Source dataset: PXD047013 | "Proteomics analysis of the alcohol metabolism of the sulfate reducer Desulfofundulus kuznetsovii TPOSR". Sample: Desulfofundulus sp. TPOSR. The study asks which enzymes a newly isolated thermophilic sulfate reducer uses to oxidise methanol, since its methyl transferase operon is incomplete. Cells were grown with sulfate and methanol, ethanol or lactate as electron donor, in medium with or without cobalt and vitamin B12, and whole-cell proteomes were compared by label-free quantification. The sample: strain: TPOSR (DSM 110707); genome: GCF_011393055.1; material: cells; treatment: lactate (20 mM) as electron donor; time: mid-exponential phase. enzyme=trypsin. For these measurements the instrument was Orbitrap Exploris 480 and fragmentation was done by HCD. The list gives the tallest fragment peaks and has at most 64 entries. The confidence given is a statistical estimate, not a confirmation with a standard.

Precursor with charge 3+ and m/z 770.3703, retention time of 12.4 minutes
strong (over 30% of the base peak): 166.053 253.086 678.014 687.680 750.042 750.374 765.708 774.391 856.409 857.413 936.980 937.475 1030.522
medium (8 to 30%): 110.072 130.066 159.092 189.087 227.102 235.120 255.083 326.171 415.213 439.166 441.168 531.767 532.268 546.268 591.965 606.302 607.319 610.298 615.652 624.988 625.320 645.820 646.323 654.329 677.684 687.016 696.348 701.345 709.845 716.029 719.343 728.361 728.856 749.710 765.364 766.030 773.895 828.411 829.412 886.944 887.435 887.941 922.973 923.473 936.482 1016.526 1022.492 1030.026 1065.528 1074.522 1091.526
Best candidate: VYRGENHPHQAQKPEVWSM[Oxidation]
Probability: 0.90
PTMs: oxidation on M19; Elemental formula: C101H149N31O30S; Calculated monoisotopic mass: 2308.0807 Da; Share of listed intensity explained: 21%; Bonds covered: 7 of 18; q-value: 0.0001; Source protein: Large ribosomal subunit protein uL13 (rplM, A0A1M6GB11)
Annotation: immonium H (110.072) | immonium W (159.092) | y1 (166.053) | y2-CH4SO (189.087) | y2 (253.086) | y3 (439.166) | y9(2+) (546.268) | y10(2+) (610.298) | b6-H2O (701.345) | b6 (719.343) | a7 (828.411) | b7 (856.409) | y9 (1091.526)